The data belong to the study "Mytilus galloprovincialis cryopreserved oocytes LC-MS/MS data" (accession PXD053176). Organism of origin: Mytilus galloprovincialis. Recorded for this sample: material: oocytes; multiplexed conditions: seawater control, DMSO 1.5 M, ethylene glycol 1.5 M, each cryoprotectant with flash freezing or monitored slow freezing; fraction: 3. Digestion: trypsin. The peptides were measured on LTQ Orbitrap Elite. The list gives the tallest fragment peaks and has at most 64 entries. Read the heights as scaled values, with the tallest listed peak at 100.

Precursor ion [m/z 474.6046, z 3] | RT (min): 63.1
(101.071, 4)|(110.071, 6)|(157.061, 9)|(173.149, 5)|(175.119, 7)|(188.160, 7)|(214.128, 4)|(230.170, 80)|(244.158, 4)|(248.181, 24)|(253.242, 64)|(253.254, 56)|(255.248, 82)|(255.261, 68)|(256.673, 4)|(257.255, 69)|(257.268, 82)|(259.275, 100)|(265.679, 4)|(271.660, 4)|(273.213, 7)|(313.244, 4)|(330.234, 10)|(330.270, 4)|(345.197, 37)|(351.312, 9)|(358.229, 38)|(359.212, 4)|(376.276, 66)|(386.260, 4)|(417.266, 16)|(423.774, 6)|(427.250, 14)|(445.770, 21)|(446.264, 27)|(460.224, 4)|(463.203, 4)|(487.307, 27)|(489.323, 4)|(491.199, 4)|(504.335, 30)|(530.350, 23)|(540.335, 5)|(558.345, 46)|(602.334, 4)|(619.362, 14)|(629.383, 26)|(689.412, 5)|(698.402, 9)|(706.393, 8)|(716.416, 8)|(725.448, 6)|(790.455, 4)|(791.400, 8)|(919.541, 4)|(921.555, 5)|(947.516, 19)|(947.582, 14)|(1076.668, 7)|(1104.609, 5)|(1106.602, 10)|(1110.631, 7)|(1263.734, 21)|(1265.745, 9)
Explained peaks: 101.071 imm Q, 230.170 intact tag, 244.158 y2-NH3++, 330.234 a1, 358.229 b1, 376.276 y1, 417.266 a2, 427.250 b2-H2O, 487.307 y2-NH3, 504.335 y2, 530.350 a3, 540.335 b3-H2O, 558.345 b3, 602.334 y3-NH3, 619.362 y3, 629.383 b4, 698.402 b5-H2O, 706.393 y4, 716.416 b5
Best candidate: [TMT6plex]-QSIASSDQK[TMT6plex] (confidence 99%)
Formula: C54[13C]8H106N14[15N]2O21
Monoisotopic mass: 1420.7928 Da
Explained intensity: 33%
Bonds covered: 7 of 8
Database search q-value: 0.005
From protein: ZP domain-containing protein (MGAL_10B052630, A0A8B6FDI6)
Measured neutral mass: 1420.792 Da